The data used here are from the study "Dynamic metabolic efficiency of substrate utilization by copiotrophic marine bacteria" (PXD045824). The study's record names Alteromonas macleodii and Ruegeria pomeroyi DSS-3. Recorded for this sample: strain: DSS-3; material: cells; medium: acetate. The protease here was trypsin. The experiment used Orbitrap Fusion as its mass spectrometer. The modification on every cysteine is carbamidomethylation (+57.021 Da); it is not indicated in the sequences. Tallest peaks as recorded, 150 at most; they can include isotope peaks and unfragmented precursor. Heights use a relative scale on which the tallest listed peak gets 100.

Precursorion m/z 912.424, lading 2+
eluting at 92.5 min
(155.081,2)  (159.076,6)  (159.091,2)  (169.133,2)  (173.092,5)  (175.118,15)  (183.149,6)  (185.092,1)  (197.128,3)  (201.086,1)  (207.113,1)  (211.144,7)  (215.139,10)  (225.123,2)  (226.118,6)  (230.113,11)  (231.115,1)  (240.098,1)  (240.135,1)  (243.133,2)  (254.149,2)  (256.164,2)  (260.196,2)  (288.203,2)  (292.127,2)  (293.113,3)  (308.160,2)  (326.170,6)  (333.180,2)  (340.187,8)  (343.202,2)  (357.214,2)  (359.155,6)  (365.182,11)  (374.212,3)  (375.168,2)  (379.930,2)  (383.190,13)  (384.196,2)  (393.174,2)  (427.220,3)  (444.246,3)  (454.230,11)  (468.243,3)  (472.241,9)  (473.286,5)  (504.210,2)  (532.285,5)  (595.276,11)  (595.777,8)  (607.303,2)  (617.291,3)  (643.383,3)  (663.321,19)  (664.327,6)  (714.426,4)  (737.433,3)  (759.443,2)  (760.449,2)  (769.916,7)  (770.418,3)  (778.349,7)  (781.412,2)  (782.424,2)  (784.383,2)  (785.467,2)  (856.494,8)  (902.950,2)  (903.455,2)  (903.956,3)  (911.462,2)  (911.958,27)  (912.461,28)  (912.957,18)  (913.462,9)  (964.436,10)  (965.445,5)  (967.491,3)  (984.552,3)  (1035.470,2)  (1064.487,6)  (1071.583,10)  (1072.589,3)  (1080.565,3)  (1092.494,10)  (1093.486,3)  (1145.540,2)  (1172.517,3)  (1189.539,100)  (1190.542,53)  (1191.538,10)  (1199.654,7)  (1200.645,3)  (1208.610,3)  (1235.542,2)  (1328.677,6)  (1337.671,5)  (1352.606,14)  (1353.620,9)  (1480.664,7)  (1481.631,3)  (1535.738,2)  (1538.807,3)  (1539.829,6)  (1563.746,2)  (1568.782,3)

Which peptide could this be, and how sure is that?
ELTGAYPGAWDMGTAQR - confident, 99%

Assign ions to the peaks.
155.081 [internal PG], 159.076 [internal TG], 159.091 [W immonium], 175.118 [y1], 215.139 [a2], 225.123 [b2-H2O], 226.118 [internal PGA], 230.113 [internal TGA], 231.115 [internal TGA M+1], 243.133 [b2], 292.127 [internal GAY], 326.170 [b3-H2O], 374.212 [y3], 383.190 [b4-H2O], 384.196 [b4-H2O M+1], 393.174 [internal TGAY], 444.246 [a5], 454.230 [b5-H2O], 472.241 [b5], 532.285 [y5], 595.276 [y11²⁺], 595.777 [y11²⁺ M+1], 617.291 [b6-H2O], 663.321 [y6], 664.327 [y6 M+1], 778.349 [y7], 964.436 [y8], 965.445 [y8 M+1], 1035.470 [y9], 1092.494 [y10], 1172.517 [y11-NH3], 1189.539 [y11], 1190.542 [y11 M+1], 1191.538 [y11 M+2], 1352.606 [y12], 1353.620 [y12 M+1], 1480.664 [y14]
Further peaks fit a co-eluting peptide: TALPLEQSQAAAAVGQIR (2+, m/z 912.50): 173.092 [b2], 288.203 [y2], 473.286 [y4], 714.426 [y7], 785.467 [y8], 1199.654 [y12]